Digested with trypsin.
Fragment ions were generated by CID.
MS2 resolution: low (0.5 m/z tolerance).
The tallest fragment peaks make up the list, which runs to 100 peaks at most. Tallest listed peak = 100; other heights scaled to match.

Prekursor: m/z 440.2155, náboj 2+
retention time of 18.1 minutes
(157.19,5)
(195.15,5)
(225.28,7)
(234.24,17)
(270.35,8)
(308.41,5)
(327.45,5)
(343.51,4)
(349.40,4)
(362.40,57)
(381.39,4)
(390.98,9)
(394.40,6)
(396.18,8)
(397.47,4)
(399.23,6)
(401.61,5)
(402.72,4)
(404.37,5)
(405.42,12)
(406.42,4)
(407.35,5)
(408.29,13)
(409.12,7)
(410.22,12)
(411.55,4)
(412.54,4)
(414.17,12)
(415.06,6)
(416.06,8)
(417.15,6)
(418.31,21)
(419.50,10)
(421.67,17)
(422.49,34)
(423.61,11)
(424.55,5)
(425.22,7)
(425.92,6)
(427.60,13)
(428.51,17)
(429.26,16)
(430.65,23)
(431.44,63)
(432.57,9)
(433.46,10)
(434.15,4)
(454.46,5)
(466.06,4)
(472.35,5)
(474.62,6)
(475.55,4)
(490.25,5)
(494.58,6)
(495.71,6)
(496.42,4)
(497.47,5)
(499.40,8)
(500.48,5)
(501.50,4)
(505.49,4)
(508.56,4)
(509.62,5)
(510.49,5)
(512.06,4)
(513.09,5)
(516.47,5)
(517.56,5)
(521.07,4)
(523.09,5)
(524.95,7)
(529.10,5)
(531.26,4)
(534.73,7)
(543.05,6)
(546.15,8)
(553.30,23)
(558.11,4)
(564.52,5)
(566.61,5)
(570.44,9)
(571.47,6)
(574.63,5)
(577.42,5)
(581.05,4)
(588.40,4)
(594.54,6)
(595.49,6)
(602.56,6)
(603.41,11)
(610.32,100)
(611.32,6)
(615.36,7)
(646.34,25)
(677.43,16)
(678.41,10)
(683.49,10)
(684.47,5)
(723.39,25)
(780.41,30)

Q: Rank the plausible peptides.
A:
1. VGLGGM[Oxidation]DSK (confidence 0.99)

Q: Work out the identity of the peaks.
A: b2 at 157.19, y2 at 234.24, y7(2+) at 362.40, y8(2+) at 390.98, prec-H2O(2+) at 431.44, b6 at 531.26, y5 at 553.30, y6 at 610.32, y6 13C at 611.32, b7 at 646.34, y7 at 723.39, y8 at 780.41

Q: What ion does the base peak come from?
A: The signal at m/z 610.32 is annotated y6: the last 6 residues (GGMDSK), charge 1+.

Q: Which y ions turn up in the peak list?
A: y2, y5, y6, y7 and y8.